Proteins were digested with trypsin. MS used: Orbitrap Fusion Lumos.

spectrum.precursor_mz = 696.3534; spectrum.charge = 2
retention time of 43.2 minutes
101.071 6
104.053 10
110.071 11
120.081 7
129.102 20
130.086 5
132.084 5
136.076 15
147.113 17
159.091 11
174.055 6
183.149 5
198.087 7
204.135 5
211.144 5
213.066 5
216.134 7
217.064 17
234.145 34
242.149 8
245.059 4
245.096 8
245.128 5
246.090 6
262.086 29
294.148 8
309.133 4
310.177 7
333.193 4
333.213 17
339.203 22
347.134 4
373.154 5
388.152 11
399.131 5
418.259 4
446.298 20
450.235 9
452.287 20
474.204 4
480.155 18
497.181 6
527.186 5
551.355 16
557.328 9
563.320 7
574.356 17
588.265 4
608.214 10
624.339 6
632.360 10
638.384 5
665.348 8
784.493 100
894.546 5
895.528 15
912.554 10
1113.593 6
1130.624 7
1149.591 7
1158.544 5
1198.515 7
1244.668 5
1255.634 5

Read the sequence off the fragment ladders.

The precursor sits at m/z 696.3534 with charge 2+, so the neutral mass is 1390.692 Da.

y series from the C-terminal end, starting value H2O + H+ (19.018):
y1 147.113: +128.095 = K
y2 234.145: +87.032 = S
y3 333.213: +99.068 = V
y4 446.298: +113.085 = L/I
y5 574.356: +128.058 = Q
y7 784.493: +210.137 = a gap, perhaps L/I + P
y8 912.554: +128.061 = Q
y? 1130.624: +218.070 = a gap, perhaps A + M(+15.99), or M + S
y? 1244.668: +114.044 = N
Whole peptide (MH+) minus the last y ion: 147.03 = M(+15.99)

b ions, from the N-terminus, starting at a proton (1.007):
b2 262.086: +261.079 = a gap, perhaps C(+57.02) + T, or M(+15.99) + N
b? 480.155: +218.069 = a gap, perhaps A + M(+15.99), or M + S
b? 608.214: +128.059 = Q

What the steps support is M[+15.9949]N<gap 218.069>Q<gap 210.137>QLVSK; they leave the rest open. Leu and Ile weigh the same, so both are written L.

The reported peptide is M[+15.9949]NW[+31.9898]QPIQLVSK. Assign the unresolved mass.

- W[+31.9898]: calculated 218.069, observed 218.069
- PI: calculated 210.137, observed 210.137
The whole peptide comes to 1390.691 Da, against 1390.692 measured.

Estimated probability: 90%
Fragment assignments:
  147.11 y1
  234.15 y2
  333.21 y3
  446.30 y4
  574.36 y5
  784.49 y7
  912.55 y8
  1130.62 y9
  1244.67 y10
  262.09 b2
  480.16 b3
  608.21 b4
  129.10 y1-H2O
  130.09 y1-NH3
  216.13 y2-H2O
  557.33 y5-NH3
  894.55 y8-H2O
  895.53 y8-NH3
  1113.59 y9-NH3
  198.09 b2-CH4SO
  245.06 b2-NH3
  183.15 internal PI-CO
  211.14 internal PI
  242.15 internal IQ
  339.20 internal QPI
  347.13 internal W[+31.9898]Q
  452.29 internal PIQL
  551.36 internal PIQLV
  638.38 internal PIQLVS
  101.07 immonium Q
  104.05 immonium M
  159.09 immonium W